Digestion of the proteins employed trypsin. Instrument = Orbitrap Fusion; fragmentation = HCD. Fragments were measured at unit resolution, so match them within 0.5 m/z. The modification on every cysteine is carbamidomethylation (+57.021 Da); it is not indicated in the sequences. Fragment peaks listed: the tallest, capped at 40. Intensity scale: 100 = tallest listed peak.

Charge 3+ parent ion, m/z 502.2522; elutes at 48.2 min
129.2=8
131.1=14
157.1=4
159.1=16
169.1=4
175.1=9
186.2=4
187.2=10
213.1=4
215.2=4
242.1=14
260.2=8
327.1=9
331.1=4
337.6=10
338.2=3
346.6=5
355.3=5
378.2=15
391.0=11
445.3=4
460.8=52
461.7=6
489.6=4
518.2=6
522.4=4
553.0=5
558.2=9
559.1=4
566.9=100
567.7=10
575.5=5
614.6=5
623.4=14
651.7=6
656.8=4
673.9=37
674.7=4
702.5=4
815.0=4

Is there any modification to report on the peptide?
None to report.

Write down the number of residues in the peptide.
13 residues.

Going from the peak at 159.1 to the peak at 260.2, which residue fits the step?
Observed difference: 101.1. Matching residue: threonine (T). Residue mass: 101.0.

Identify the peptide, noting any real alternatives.
SATLPDMDTLRER (confidence 99%)

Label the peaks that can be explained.
131.1 a2
157.1 y1-18
159.1 b2
175.1 y1
187.2 b4(2+)
242.1 b3-18
260.2 b3
337.6 y5(2+)
355.3 b4-18
378.2 y9(3+)
460.8 y7(2+)
518.2 y8(2+)
566.9 y9(2+)
623.4 y10(2+)
656.8 b12-18(2+)
673.9 y11(2+)

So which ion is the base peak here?
m/z 566.9 represents y9(2+), namely the last 9 residues (PDMDTLRER), charge 2+.

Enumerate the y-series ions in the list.
y1, y5, y7, y8, y9, y10 and y11.